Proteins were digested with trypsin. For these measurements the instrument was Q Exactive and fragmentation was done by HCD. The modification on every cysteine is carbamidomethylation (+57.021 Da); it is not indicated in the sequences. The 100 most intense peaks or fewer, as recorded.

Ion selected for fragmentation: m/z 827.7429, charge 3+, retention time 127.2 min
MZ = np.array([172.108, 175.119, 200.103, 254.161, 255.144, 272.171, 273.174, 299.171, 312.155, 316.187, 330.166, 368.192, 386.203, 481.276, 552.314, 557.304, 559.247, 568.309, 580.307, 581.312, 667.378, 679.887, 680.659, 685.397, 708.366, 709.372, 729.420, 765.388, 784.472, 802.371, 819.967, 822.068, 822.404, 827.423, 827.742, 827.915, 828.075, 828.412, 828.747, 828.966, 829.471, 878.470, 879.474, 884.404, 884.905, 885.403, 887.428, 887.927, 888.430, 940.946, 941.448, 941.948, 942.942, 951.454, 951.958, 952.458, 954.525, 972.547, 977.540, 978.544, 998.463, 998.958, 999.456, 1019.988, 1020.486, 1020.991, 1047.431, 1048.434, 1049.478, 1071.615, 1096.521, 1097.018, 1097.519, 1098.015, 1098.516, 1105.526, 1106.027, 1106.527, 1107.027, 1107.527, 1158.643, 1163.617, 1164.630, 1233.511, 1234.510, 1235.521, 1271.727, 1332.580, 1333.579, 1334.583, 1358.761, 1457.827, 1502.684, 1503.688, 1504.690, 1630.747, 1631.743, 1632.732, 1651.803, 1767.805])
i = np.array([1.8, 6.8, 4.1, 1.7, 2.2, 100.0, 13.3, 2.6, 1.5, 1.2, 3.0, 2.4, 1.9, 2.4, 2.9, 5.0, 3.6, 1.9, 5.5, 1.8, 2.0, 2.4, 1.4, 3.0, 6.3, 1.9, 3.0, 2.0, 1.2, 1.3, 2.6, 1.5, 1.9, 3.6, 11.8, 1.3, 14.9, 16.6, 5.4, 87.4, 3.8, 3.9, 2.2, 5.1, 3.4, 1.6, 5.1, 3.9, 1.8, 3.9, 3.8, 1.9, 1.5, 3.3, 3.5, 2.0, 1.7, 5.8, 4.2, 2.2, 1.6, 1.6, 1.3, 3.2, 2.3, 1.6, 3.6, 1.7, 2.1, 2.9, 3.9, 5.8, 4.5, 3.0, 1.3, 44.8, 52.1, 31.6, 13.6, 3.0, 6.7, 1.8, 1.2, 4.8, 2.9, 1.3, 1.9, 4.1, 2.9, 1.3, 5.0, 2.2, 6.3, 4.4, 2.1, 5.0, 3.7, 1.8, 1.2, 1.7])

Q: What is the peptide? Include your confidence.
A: ITDLHQGIVWGTNTDATDRDPR (confidence 99%)

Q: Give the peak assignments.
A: y1 175.119; y2-18 254.161; y2-17 255.144; y2 272.171; y2+i 273.174; QGI internal 299.171; b3-18 312.155; b3 330.166; a5 552.314; b5 580.307; b5+i 581.312; b6 708.366; b6+i 709.372; b7 765.388; y14^2 802.371; parent-17^3 822.068; parent-17^3+i 822.404; parent^3 827.742; parent^3+i 828.075; parent^3+2i 828.412; parent^3+3i 828.747; b8 878.470; b8+i 879.474; y16^2 887.428; y16^2+i 887.927; y16^2+2i 888.430; y17^2 951.454; y17^2+i 951.958; y17^2+2i 952.458; b9 977.540; b9+i 978.544; y18^2 1019.988; y18^2+i 1020.486; y18^2+2i 1020.991; b20-18^2 1096.521; b20-17^2 1097.018; b20-17^2+i 1097.519; b20-17^2+2i 1098.015; b20-17^2+3i 1098.516; b20^2 1105.526; b20^2+i 1106.027; b20^2+2i 1106.527; b20^2+3i 1107.027; b10 1163.617; b10+i 1164.630; b15 1651.803